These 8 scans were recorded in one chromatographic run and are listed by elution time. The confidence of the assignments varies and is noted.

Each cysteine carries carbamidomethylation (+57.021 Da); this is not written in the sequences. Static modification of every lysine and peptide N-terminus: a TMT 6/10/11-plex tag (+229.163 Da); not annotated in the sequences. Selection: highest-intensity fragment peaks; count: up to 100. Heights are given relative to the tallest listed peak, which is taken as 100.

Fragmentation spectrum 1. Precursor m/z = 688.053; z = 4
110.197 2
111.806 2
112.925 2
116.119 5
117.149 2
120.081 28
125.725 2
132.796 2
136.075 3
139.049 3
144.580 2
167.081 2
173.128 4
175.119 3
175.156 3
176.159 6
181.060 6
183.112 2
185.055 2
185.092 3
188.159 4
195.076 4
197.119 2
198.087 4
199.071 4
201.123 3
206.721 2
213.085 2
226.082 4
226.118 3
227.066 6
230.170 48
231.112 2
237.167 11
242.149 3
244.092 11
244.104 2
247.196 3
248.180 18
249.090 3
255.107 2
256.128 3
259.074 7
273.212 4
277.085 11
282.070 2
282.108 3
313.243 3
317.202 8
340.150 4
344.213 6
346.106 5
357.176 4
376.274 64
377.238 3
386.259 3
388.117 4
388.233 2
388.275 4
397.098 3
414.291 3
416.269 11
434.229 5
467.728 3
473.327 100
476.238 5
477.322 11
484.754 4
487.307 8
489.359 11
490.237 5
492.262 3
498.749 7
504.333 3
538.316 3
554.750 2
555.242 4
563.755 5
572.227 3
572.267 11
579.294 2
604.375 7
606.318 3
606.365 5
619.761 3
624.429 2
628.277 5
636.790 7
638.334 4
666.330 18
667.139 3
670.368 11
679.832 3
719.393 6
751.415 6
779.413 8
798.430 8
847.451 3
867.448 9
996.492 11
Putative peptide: SVAS(ph)NQS(ph)EM(ox)EFSSLQDMPK
Estimated probability: 50%
Runners-up: SVAS(ph)NQSEM(ox)EFS(ph)SLQDMPK, 20%; SVAS(ph)NQSEM(ox)EFSS(ph)LQDMPK, 20%
The site of the modification is ambiguous.
Protein match: Cell cycle and apoptosis regulator protein 2 (CCAR2, Q8N163)
Protein positions: 675-693
Taxon: Homo sapiens
Peak identities, taking the likeliest candidate: 120.081 is Imm-F | 230.170 is tag ion | 237.167 is y2++ | 317.202 is b1 | 357.176 is internal LQD | 376.274 is y1 | 388.275 is a2 | 416.269 is b2 | 473.327 is y2 | 487.307 is b3 | 670.368 is b5-H3PO4 | 719.393 is y4 | 798.430 is b6-H3PO4 | 847.451 is y5

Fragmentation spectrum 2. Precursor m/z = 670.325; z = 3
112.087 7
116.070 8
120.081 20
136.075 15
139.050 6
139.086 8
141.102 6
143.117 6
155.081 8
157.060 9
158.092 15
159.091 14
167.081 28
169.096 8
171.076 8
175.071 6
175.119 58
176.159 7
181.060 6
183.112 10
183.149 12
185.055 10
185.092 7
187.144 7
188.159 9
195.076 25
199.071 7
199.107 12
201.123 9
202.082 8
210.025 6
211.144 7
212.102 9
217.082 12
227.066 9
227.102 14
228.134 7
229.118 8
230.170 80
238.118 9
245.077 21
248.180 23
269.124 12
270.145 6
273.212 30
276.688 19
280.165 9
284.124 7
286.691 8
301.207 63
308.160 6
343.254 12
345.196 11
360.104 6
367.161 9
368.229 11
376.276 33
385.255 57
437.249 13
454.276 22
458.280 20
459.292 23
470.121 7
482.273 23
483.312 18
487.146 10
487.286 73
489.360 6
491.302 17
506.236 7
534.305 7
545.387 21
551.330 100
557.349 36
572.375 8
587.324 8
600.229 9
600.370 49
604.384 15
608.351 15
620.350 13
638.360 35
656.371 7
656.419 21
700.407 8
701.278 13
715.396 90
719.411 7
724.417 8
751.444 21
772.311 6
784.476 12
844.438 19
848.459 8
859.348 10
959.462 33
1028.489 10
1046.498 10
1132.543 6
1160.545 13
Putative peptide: AWLDEDSNLSPS(ph)PLR
Estimated probability: 98%
Runners-up: none close
PTMs: phosphorylation on S12
Calculated monoisotopic mass: 2007.9506 Da
Protein match: INO80 complex subunit B (INO80B, Q9C086)
Protein positions: 121-135
Taxon: Homo sapiens
Peak identities: 112.087 is Imm-R-NH3 | 158.092 is y1-NH3 | 159.091 is Imm-W | 167.081 is internal SP-H2O | 175.119 is y1 | 183.112 is internal LS-H2O | 183.149 is internal PL-CO | 185.092 is internal SP | 201.123 is internal LS | 202.082 is internal SN | 211.144 is internal PL | 217.082 is internal DE-CO | 227.066 is internal DE-H2O | 228.134 is internal NL | 229.118 is internal LD | 230.170 is tag ion | 245.077 is internal DE | 273.212 is a1 | 301.207 is b1 | 360.104 is internal DED | 368.229 is y3-NH3 | 385.255 is y3 | 454.276 is y4-H3PO4 | 459.292 is a2 | 487.286 is b2 | 551.330 is y5-H3PO4 | 572.375 is a3 | 600.370 is b3 | 638.360 is y6-H3PO4 | 715.396 is b4 | 751.444 is y7-H3PO4 | 844.438 is b5 | 959.462 is b6 | 1028.489 is b7-H2O | 1046.498 is b7 | 1132.543 is a8 | 1160.545 is b8

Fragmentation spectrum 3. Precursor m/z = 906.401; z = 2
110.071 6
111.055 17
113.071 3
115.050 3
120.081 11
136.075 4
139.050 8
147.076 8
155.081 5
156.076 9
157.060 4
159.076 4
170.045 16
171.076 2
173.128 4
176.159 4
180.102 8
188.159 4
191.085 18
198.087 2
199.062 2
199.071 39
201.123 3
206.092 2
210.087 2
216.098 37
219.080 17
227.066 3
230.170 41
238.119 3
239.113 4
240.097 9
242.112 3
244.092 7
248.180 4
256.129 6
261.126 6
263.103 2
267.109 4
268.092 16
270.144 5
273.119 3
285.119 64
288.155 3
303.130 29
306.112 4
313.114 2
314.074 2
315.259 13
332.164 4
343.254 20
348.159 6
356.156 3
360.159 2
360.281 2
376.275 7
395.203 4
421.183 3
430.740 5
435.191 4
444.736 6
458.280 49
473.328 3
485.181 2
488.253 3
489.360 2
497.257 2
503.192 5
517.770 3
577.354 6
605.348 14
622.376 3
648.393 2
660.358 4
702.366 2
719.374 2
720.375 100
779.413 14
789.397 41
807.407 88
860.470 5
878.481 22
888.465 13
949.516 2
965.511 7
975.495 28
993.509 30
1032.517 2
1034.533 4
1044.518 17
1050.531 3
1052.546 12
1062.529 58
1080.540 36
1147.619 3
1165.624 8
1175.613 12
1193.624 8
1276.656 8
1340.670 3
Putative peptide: IDFDSVSSIM(ox)ASS(ph)Q
Estimated probability: 98%
Runners-up: none close
PTMs: oxidation on M10 and phosphorylation on S13
Calculated monoisotopic mass: 1810.7899 Da
Protein match: Eukaryotic translation initiation factor 3 subunit K (EIF3K, Q9UBQ5)
Protein positions: 205-218
Taxon: Homo sapiens
Peak identities: 120.081 is Imm-F | 147.076 is y1 | 159.076 is internal AS | 173.128 is internal SI-CO | 191.085 is internal M(ox)A-CO | 201.123 is internal SI | 216.098 is y2-H3PO4 | 219.080 is internal M(ox)A | 230.170 is tag ion | 261.126 is internal IM(ox) | 263.103 is internal DF | 270.144 is internal SSI-H2O | 288.155 is internal SSI | 303.130 is y3-H3PO4 | 306.112 is internal M(ox)AS | 314.074 is y2 | 315.259 is a1 | 332.164 is internal IM(ox)A | 343.254 is b1 | 348.159 is internal SIM(ox) | 435.191 is internal SSIM(ox) | 458.280 is b2 | 577.354 is a3 | 605.348 is b3 | 702.366 is b4-H2O | 720.375 is b4 | 779.413 is a5 | 789.397 is b5-H2O | 807.407 is b5 | 888.465 is b6-H2O | 965.511 is a7 | 975.495 is b7-H2O | 993.509 is b7 | 1052.546 is a8 | 1062.529 is b8-H2O | 1080.540 is b8 | 1165.624 is a9 | 1175.613 is b9-H2O | 1193.624 is b9 | 1276.656 is b10-CH4SO | 1340.670 is b10

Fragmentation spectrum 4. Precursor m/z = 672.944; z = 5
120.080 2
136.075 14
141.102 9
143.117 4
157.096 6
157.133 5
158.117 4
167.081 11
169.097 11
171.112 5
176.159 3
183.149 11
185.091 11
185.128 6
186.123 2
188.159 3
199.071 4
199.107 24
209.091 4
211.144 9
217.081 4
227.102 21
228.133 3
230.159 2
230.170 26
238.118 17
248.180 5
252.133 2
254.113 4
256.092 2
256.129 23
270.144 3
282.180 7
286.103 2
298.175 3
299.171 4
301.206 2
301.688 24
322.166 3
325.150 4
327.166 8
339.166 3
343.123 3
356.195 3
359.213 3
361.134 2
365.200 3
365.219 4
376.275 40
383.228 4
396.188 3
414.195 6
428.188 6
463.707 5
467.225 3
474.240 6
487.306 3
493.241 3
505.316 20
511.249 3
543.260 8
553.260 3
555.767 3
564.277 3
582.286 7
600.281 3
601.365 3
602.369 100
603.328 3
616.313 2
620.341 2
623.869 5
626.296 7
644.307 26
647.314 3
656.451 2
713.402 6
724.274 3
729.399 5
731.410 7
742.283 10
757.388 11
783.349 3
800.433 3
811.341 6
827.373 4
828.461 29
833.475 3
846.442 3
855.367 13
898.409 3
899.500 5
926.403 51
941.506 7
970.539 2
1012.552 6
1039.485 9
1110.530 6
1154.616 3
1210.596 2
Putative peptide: EDS(ph)TLALAVGSESPLATPASPSAAPEPEK
Estimated probability: 90%
Runners-up: EDST(ph)LALAVGSESPLATPASPSAAPEPEK, 10%
The site of the modification is ambiguous.
PTMs: phosphorylation on S3
Calculated monoisotopic mass: 3359.6791 Da
Protein match: Uncharacterized protein KIAA1671 (KIAA1671, Q9BY89)
Protein positions: 446-474
Taxon: Homo sapiens
Peak identities, taking the likeliest candidate: 141.102 is internal PA-CO | 143.117 is internal AV-CO | 157.096 is internal VG | 157.133 is internal LA-CO | 167.081 is internal SP-H2O | 169.097 is internal PA | 171.112 is internal AV | 183.149 is internal PL-CO | 185.091 is internal SP | 185.128 is internal LA | 199.071 is internal SE-H2O | 199.107 is internal TP | 209.091 is internal PE-H2O | 211.144 is internal PL | 217.081 is internal SE | 227.102 is internal PE | 228.133 is internal AVG | 230.170 is tag ion | 238.118 is internal PAS-H2O | 252.133 is internal ATP-H2O | 256.129 is internal PAS | 270.144 is internal ATP | 282.180 is internal PLA | 298.175 is internal SPL | 301.688 is y3++ | 327.166 is internal PSAA | 359.213 is b1 | 361.134 is internal GSES | 376.275 is y1 | 383.228 is internal PLAT | 474.240 is b2 | 487.306 is y2-H2O | 505.316 is y2 | 511.249 is internal PASPSA | 543.260 is b3-H3PO4 | 553.260 is internal PSAAPE | 602.369 is y3 | 644.307 is b4-H3PO4 | 713.402 is y4-H2O | 724.274 is b4-H2O | 731.410 is y4 | 742.283 is b4 | 757.388 is b5-H3PO4 | 827.373 is a5 | 828.461 is y5 | 855.367 is b5 | 898.409 is a6 | 899.500 is y6 | 926.403 is b6 | 941.506 is b7-H3PO4 | 970.539 is y7 | 1012.552 is b8-H3PO4 | 1039.485 is b7 | 1110.530 is b8 | 1154.616 is y9

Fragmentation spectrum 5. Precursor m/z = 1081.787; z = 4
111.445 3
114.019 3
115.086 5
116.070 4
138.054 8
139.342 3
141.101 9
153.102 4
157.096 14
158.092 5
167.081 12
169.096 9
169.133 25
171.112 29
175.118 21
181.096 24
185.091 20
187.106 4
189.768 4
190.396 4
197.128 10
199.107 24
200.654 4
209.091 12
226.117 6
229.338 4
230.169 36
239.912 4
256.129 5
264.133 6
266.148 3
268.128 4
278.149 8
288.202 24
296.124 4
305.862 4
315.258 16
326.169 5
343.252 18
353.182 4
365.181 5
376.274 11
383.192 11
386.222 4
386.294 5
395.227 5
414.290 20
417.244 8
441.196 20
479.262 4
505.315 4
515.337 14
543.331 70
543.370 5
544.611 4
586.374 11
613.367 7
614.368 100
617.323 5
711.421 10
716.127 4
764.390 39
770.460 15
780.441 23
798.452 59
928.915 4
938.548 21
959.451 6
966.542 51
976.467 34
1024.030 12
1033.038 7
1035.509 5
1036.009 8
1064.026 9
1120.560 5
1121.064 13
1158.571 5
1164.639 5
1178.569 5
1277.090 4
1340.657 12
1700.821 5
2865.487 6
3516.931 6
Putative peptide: LAEAPSPAPTPSPTPVEDLGPQTSTSPGRLS(ph)PDFAEELR
Estimated probability: 85%
Runners-up: LAEAPSPAPTPSPTPVEDLGPQTSTS(ph)PGRLSPDFAEELR, 10%
The site of the modification is ambiguous.
PTMs: phosphorylation on S31
Calculated monoisotopic mass: 4323.1151 Da
Peak identities, taking the likeliest candidate: 141.101 is internal AP-CO | 157.096 is internal PS-CO | 158.092 is y1-NH3 | 167.081 is internal PS-H2O | 169.096 is internal AP | 169.133 is internal PV-CO | 171.112 is internal LG | 175.118 is y1 | 181.096 is internal PT-H2O | 185.091 is internal PS | 197.128 is internal PV | 199.107 is internal PT | 226.117 is internal PQ | 230.169 is tag ion | 256.129 is internal APS | 266.148 is internal PAP | 288.202 is y2 | 315.258 is a1 | 326.169 is internal PVE | 343.252 is b1 | 353.182 is internal APSP | 383.192 is internal PTPS | 386.294 is a2 | 395.227 is internal PTPV | 414.290 is b2 | 417.244 is y3 | 441.196 is internal PVED | 515.337 is a3 | 543.331 is b3 | 586.374 is a4 | 614.368 is b4 | 617.323 is y5 | 711.421 is b5 | 764.390 is y6 | 770.460 is a6 | 780.441 is b6-H2O | 798.452 is b6 | 938.548 is a8 | 959.451 is y8-NH3 | 966.542 is b8 | 976.467 is y8 | 1035.509 is y19-H3PO4++ | 1036.009 is y19-H3PO4++ isotope | 1064.026 is y20-H3PO4++ | 1120.560 is y21-H3PO4++ | 1121.064 is y21-H3PO4++ isotope | 1158.571 is y10-H3PO4 | 1164.639 is b10 | 1340.657 is y25-H3PO4++

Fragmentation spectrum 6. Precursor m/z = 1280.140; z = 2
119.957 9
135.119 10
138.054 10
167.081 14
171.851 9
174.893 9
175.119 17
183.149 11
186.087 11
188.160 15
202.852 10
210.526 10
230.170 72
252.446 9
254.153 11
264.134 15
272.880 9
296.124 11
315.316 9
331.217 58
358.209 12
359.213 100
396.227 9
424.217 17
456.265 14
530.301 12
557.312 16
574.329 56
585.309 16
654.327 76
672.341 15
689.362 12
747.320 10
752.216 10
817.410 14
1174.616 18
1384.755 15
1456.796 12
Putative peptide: EPESPPAS(ph)APIPLFGADTIGQR
Estimated probability: 75%
Runners-up: EPES(ph)PPASAPIPLFGADTIGQR, 15%
The site of the modification is ambiguous.
Protein match: Tetratricopeptide repeat protein 28 (TTC28, Q96AY4)
Protein positions: 25-46
Taxon: Homo sapiens
Peak identities, taking the likeliest candidate: 175.119 is y1 | 186.087 is internal GQ | 230.170 is tag ion | 331.217 is a1 | 359.213 is b1 | 456.265 is b2 | 557.312 is a3 | 574.329 is y5 | 585.309 is b3 | 654.327 is b4-H2O | 672.341 is b4 | 689.362 is y6 | 817.410 is y8 | 1174.616 is y11 | 1384.755 is y13

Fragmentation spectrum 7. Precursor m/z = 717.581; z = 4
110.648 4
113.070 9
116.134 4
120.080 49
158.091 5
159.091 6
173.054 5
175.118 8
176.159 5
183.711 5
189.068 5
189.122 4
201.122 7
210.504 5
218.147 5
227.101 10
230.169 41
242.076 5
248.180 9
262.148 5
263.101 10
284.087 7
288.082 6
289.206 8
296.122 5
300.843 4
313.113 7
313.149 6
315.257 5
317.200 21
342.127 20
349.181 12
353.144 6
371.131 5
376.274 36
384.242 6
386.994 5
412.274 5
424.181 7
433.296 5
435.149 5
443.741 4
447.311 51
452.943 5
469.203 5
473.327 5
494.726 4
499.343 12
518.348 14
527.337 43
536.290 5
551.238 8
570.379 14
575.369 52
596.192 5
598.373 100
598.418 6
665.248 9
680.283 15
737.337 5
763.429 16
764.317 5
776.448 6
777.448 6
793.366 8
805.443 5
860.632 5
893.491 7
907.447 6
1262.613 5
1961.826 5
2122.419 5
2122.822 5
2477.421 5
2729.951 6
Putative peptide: SPLAPS(ph)EGAGS(ph)DVFDGDLGMGAAK
Estimated probability: 90%
Runners-up: none close
PTMs: phosphorylation on S6 and phosphorylation on S11
Calculated monoisotopic mass: 2866.2903 Da
Protein match: Receptor tyrosine-protein kinase erbB-2 (ERBB2, P04626)
Protein positions: 1073-1096
Taxon: Homo sapiens
Peak identities: 120.080 is Imm-F | 173.054 is internal DG | 189.068 is internal GM | 230.169 is tag ion | 263.101 is internal FD | 288.082 is internal DGD | 289.206 is a1 | 317.200 is b1 | 376.274 is y1 | 435.149 is internal FDGD | 447.311 is y2 | 499.343 is a3 | 518.348 is y3 | 527.337 is b3 | 570.379 is a4 | 575.369 is y4 | 598.373 is b4 | 763.429 is y6 | 893.491 is b7-H3PO4

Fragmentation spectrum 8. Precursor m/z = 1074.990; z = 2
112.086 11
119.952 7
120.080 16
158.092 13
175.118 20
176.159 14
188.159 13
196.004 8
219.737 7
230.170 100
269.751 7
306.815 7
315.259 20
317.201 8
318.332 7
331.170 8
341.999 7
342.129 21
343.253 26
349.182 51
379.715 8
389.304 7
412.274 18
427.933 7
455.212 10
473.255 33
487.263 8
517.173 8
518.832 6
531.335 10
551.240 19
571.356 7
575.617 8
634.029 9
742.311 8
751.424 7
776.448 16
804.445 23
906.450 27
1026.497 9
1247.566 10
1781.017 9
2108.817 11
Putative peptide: LSTGS(ph)FPEDLLESDSSR
Estimated probability: 50%
Runners-up: LS(ph)TGSFPEDLLESDSSR, 35%; anything else, 15%
The site of the modification is ambiguous.
Protein match: Rho guanine nucleotide exchange factor 11 (ARHGEF11, O15085)
Protein positions: 588-604
Taxon: Homo sapiens
Peak identities, taking the likeliest candidate: 112.086 is Imm-R-NH3 | 120.080 is Imm-F | 158.092 is y1-NH3 | 175.118 is y1 | 230.170 is tag ion | 315.259 is a1 | 331.170 is y3-H2O | 342.129 is internal PED | 343.253 is b1 | 349.182 is y3 | 412.274 is b2-H2O | 455.212 is internal PEDL | 531.335 is b3 | 551.240 is y5 | 804.445 is b6-H3PO4 | 906.450 is y8 | 1247.566 is y11

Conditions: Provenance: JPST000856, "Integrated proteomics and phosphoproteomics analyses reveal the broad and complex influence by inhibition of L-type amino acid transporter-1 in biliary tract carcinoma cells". Organism: Homo sapiens. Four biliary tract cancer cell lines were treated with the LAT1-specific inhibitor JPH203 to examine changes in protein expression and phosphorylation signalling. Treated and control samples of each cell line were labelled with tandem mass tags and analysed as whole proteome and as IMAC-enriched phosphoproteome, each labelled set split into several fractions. Cleavage enzyme: trypsin. What were the spectra measured on? Q Exactive.